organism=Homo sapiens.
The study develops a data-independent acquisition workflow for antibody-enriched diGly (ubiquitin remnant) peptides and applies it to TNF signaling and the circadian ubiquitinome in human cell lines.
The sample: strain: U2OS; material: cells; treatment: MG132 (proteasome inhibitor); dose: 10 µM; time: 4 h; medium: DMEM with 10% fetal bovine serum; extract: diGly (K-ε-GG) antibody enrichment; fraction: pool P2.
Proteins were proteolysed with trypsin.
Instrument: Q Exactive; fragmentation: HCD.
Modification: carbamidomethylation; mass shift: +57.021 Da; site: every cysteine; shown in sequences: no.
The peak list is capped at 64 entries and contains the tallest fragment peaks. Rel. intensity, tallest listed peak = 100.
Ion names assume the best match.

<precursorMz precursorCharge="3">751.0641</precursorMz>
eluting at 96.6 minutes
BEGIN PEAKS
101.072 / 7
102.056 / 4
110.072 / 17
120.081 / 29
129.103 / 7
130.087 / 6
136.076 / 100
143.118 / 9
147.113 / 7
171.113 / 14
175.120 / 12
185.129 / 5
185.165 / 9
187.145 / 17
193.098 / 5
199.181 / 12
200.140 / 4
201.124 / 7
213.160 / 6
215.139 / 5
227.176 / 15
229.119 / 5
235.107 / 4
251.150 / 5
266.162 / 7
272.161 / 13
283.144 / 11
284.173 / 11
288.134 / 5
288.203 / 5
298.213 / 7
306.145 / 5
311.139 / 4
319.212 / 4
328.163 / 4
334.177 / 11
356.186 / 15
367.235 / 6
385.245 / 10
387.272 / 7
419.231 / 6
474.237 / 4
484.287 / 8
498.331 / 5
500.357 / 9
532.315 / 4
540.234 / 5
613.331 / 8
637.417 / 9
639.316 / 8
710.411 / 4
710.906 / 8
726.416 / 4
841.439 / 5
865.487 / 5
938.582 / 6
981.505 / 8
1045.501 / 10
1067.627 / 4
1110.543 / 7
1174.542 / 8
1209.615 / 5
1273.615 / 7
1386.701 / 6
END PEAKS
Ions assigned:
m/z 102.06: immonium E
m/z 110.07: immonium H
m/z 120.08: immonium F
m/z 129.10: y1-H2O
m/z 130.09: y1-NH3
m/z 136.08: immonium Y
m/z 143.12: a2
m/z 147.11: y1
m/z 171.11: b2
m/z 185.13: internal AL
m/z 185.17: internal LV-CO
m/z 199.18: internal LI-CO
m/z 201.12: internal SL
m/z 213.16: internal LV
m/z 227.18: internal LI
m/z 229.12: internal VE
m/z 235.11: internal FS
m/z 251.15: internal LH
m/z 266.16: y2-H2O
m/z 272.16: internal SAL
m/z 283.14: internal YF-CO
m/z 284.17: y2
m/z 288.13: internal FSA-H2O
m/z 298.21: internal ALI
m/z 306.15: internal FSA
m/z 311.14: internal YF
m/z 334.18: b3
m/z 385.25: internal SALI
m/z 419.23: internal FSAL
m/z 484.29: y4
m/z 613.33: y5
m/z 639.32: b6
m/z 726.42: y6
m/z 841.44: y7
m/z 865.49: b8
m/z 981.51: y9-CH4SO
m/z 1045.50: y9
m/z 1110.54: y10-CH4SO
m/z 1174.54: y10
m/z 1209.62: y11-CH4SO
m/z 1273.62: y11
m/z 1386.70: y12
Shortlist:
  IGYFSALILVEGM[Oxidation]DIESLHK - near certain, 99%
Mods: oxidation on M13 | Monoisotopic mass: 2250.1606 Da | Error: +4.4 ppm | Matched intensity: 75% | Bonds covered: 13 of 19 | Protein: Nucleoporin NUP188 (NUP188, Q5SRE5) | Precursor neutral mass: 2250.170 Da | Residues the ladder does not order: I1-G2, F4-A6, G12-M13, S17-L18